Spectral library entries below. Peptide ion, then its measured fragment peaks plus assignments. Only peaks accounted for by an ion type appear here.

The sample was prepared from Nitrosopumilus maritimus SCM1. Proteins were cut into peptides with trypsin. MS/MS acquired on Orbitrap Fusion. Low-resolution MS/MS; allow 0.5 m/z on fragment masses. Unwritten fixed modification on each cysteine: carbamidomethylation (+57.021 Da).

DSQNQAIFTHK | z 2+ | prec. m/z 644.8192
mz=129.1 int=75 "y1-H2O"
mz=147.1 int=32 "y1"
mz=175.1 int=43 "a2"
mz=185.1 int=21 "b2-H2O"
mz=203.0 int=21 "b2"
mz=284.2 int=41 "y2"
mz=303.2 int=26 "a3"
mz=385.2 int=58 "y3"
mz=386.3 int=19 "y3 M+1"
mz=532.3 int=100 "y4"
mz=533.3 int=20 "y4 M+1"
mz=544.3 int=19 "y9 2+"
mz=635.9 int=26 "prec-H2O 2+"
mz=716.4 int=93 "y6"
mz=717.4 int=27 "y6 M+1"
mz=844.5 int=34 "y7"
mz=958.5 int=62 "y8"
mz=959.5 int=47 "y8 M+1"
Confidence in the match: 0.99

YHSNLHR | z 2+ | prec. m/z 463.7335
mz=110.0 int=31 "immonium H"
mz=175.1 int=23 "y1"
mz=273.1 int=9 "a2"
mz=301.1 int=39 "b2"
mz=312.2 int=9 "y2"
mz=382.2 int=39 "y6 2+"
mz=454.7 int=14 "prec-H2O 2+"
mz=539.3 int=20 "y4"
mz=626.4 int=100 "y5"
mz=627.3 int=21 "y5 M+1"
Confidence in the match: 0.99

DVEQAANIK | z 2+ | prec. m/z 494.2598
mz=129.1 int=15 "y1-H2O"
mz=147.2 int=11 "y1"
mz=187.2 int=100 "a2"
mz=197.2 int=12 "b2-H2O"
mz=215.2 int=49 "b2"
mz=243.2 int=5 "y2-NH3"
mz=260.2 int=6 "y2"
mz=374.3 int=10 "y3"
mz=445.3 int=17 "y4"
mz=516.4 int=26 "y5"
mz=517.3 int=7 "y5 M+1"
mz=627.4 int=13 "y6-NH3"
mz=628.4 int=5 "y6-NH3 M+1"
mz=644.4 int=18 "y6"
mz=645.4 int=7 "y6 M+1"
mz=710.4 int=27 "b7-H2O"
mz=755.4 int=10 "y7-H2O"
mz=773.4 int=37 "y7"
mz=774.5 int=20 "y7 M+1"
mz=823.5 int=7 "b8-H2O"
Confidence in the match: 0.99

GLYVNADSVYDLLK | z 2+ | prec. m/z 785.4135
mz=136.1 int=100 "immonium Y"
mz=143.1 int=15 "a2"
mz=147.1 int=10 "y1"
mz=171.1 int=10 "b2"
mz=260.2 int=7 "y2"
mz=334.2 int=67 "b3"
mz=373.3 int=11 "y3"
mz=405.3 int=10 "a4"
mz=433.3 int=9 "b4"
mz=488.3 int=14 "y4"
mz=530.3 int=7 "b5-NH3"
mz=651.4 int=15 "y5"
mz=750.5 int=8 "y6"
mz=837.5 int=22 "y7"
mz=902.5 int=6 "b9-NH3"
mz=952.5 int=37 "y8"
mz=953.5 int=11 "y8 M+1"
mz=1023.6 int=40 "y9"
mz=1024.5 int=19 "y9 M+1"
mz=1120.6 int=11 "y10-NH3"
mz=1121.6 int=7 "y10-NH3 M+1"
mz=1137.6 int=90 "y10"
mz=1138.6 int=42 "y10 M+1"
mz=1219.6 int=8 "y11-NH3"
mz=1236.7 int=38 "y11"
mz=1237.6 int=20 "y11 M+1"
mz=1399.8 int=9 "y12"
Confidence in the match: 0.99